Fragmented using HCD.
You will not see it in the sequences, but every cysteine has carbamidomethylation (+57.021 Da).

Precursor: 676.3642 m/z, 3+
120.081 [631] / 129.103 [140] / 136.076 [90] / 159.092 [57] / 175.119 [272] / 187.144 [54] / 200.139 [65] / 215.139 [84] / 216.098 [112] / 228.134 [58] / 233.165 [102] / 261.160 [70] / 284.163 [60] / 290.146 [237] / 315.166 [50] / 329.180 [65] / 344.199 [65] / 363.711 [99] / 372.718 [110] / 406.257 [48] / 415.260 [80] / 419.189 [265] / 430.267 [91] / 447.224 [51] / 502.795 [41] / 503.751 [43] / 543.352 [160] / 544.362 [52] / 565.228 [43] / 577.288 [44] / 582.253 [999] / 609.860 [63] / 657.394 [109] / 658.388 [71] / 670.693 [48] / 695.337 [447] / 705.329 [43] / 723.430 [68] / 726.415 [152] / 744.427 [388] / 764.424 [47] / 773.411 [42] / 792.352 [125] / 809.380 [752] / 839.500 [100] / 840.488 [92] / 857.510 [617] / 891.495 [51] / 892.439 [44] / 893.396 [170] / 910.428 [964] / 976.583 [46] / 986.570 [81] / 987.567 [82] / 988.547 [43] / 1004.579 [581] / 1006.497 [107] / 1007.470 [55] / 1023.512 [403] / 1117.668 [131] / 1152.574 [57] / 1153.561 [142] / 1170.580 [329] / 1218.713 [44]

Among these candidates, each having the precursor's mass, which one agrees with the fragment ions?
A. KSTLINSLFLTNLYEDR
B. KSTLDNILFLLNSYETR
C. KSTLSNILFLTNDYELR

Option A.

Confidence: secure, 99%
Assignments: 175.119 [y1] | 290.146 [y2] | 419.189 [y3] | 582.253 [y4] | 695.337 [y5] | 809.380 [y6] | 910.428 [y7] | 1023.512 [y8] | 1170.580 [y9] | 430.267 [b4] | 543.352 [b5] | 657.394 [b6] | 744.427 [b7] | 372.718 [b7^2+] | 857.510 [b8] | 1004.579 [b9] | 502.795 [b9^2+] | 1117.668 [b10] | 1218.713 [b11] | 609.860 [b11^2+] | 723.430 [b13^2+] | 565.228 [y4-NH3] | 792.352 [y6-NH3] | 893.396 [y7-NH3] | 503.751 [y8-NH3^2+] | 1152.574 [y9-H2O] | 1153.561 [y9-NH3] | 726.415 [b7-H2O] | 363.711 [b7-H2O^2+] | 839.500 [b8-H2O] | 840.488 [b8-NH3] | 986.570 [b9-H2O] | 976.583 [a9] | 670.693 [precursor-NH3^3+] | 187.144 [internal TL-CO] | 200.139 [internal IN-CO] | 215.139 [internal TL] | 216.098 [internal TN] | 228.134 [internal IN] | 233.165 [internal LF-CO] | 261.160 [internal LF] | 315.166 [internal INS] | 329.180 [internal LTN] | 120.081 [F immonium] | 136.076 [Y immonium] | 987.567 [b9-H2O M+1]